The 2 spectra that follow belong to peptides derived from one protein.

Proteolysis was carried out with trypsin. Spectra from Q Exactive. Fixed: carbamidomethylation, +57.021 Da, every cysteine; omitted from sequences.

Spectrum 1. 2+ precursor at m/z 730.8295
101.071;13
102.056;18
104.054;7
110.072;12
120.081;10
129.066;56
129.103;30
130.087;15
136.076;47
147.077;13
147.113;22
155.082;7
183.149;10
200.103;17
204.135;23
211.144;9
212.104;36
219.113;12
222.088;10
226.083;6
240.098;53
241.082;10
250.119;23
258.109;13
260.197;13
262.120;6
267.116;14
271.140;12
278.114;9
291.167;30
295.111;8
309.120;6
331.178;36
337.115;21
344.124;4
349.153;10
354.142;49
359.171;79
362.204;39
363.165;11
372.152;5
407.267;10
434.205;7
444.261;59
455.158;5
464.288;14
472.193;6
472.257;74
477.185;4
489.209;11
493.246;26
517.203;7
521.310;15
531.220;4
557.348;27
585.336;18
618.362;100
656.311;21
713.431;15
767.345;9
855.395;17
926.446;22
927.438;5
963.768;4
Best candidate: EQNYAAQYMASGK
Probability correct: 0.99
Peak assignments: imm(Q) at 101.07 | a1 at 102.06 | imm(M) at 104.05 | y1-H2O at 129.10 | y1-NH3 at 130.09 | imm(Y) at 136.08 | y1 at 147.11 | y2 at 204.14 | b2-H2O at 240.10 | b2-NH3 at 241.08 | b2 at 258.11 | internal AAQ at 271.14 | y3 at 291.17 | internal NYA at 349.15 | b3-H2O at 354.14 | y4 at 362.20 | internal AQY at 363.17 | b3 at 372.15 | internal YAAQ at 434.21 | y5 at 493.25 | b4-H2O at 517.20 | y6 at 656.31 | y7-NH3 at 767.35 | y9 at 926.45

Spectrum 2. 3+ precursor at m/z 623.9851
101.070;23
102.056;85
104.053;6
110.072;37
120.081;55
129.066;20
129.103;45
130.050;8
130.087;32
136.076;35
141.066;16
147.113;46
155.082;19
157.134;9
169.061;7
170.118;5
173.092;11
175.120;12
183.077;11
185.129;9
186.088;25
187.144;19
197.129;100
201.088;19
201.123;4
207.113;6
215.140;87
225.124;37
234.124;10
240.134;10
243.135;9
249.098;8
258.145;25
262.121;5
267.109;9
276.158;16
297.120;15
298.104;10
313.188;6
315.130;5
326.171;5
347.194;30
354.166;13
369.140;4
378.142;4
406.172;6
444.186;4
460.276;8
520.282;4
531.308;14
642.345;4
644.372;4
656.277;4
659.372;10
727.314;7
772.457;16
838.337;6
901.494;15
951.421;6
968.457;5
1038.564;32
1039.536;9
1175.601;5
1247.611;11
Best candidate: ELEANFQHEIQALAEK
Probability correct: 0.99
Peak assignments: imm(Q) at 101.07 | a1 at 102.06 | imm(H) at 110.07 | imm(F) at 120.08 | y1-H2O at 129.10 | y1-NH3 at 130.09 | y1 at 147.11 | internal AL-CO at 157.13 | internal EA-CO at 173.09 | internal EA-H2O at 183.08 | internal AL at 185.13 | internal AN at 186.09 | internal EA at 201.09 | a2 at 215.14 | b2-H2O at 225.12 | internal NF-CO at 234.12 | b2 at 243.14 | internal HE-H2O at 249.10 | y2-H2O at 258.15 | internal NF at 262.12 | internal HE at 267.11 | y2 at 276.16 | internal EAN-H2O at 297.12 | internal IQA at 313.19 | internal EAN at 315.13 | y3 at 347.19 | b3-H2O at 354.17 | y4 at 460.28 | y5 at 531.31 | y6-NH3 at 642.35 | y6 at 659.37 | y7 at 772.46 | y8 at 901.49 | b8-H2O at 951.42 | y9 at 1038.56

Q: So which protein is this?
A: AAA-ATPase-like domain-containing protein (HMPREF9195_00672, A0AA87NT32, Treponema medium).

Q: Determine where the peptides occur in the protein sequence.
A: ELEANFQHEIQALAEK (239-254), EQNYAAQYMASGK (501-513).

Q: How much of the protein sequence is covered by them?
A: 29 out of 537 residues (5%).